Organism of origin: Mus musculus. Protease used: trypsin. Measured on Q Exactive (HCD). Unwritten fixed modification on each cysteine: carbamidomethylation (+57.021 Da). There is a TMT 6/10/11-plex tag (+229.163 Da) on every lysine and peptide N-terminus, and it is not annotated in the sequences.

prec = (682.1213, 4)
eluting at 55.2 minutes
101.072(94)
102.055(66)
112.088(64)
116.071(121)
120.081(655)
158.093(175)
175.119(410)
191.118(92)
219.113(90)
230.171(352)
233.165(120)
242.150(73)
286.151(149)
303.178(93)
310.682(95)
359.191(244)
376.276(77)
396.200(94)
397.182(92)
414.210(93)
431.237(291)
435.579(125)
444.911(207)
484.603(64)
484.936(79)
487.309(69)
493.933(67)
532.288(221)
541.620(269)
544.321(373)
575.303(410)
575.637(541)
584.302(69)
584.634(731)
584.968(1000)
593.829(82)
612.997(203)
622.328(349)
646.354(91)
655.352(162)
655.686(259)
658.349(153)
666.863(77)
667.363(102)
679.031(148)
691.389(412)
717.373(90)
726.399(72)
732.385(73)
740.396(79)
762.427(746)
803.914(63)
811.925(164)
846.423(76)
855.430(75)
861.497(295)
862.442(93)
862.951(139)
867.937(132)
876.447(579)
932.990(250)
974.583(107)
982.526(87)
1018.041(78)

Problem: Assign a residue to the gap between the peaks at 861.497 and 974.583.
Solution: The gap is 113.086, which matches leucine or isoleucine (L/I), residue mass 113.084.

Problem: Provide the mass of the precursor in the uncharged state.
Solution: 2724.456 Da, i.e. (m/z − 1.00728) × 4.

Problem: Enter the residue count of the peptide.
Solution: Residues: 18.

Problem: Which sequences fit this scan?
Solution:
  SERDEKEFE(+14.02)ELVAFIQQR (prob. 0.85)

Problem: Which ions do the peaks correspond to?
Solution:
101.07  immonium Q
102.06  immonium E
112.09  immonium R-NH3
120.08  immonium F
158.09  y1-NH3
175.12  y1
191.12  int AF-CO
219.11  int AF
230.17  tag ion
242.15  int IQ
286.15  y2-NH3
303.18  y2
359.19  b4^2+
414.21  y3-NH3
431.24  y3
444.91  b7^3+
487.31  int EK
493.93  b8^3+
541.62  b9^3+
544.32  y4
584.63  b10^3+
584.97  b10^3+ M+1
593.83  b6-NH3^2+
622.33  b11^3+
655.35  b12^3+
655.69  b12^3+ M+1
658.35  b7-NH3^2+
666.86  b7^2+
667.36  b7^2+ M+1
679.03  b13^3+
691.39  y5
717.37  b4
740.40  b8^2+
762.43  y6
811.93  b9^2+
846.42  b5
861.50  y7
867.94  b10-NH3^2+
876.45  b10^2+
932.99  b11^2+
974.58  y8
982.53  b12^2+
1018.04  b13^2+

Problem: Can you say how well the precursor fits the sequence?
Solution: Referenced to the computed m/z of 682.1195, the error is +2.7 ppm.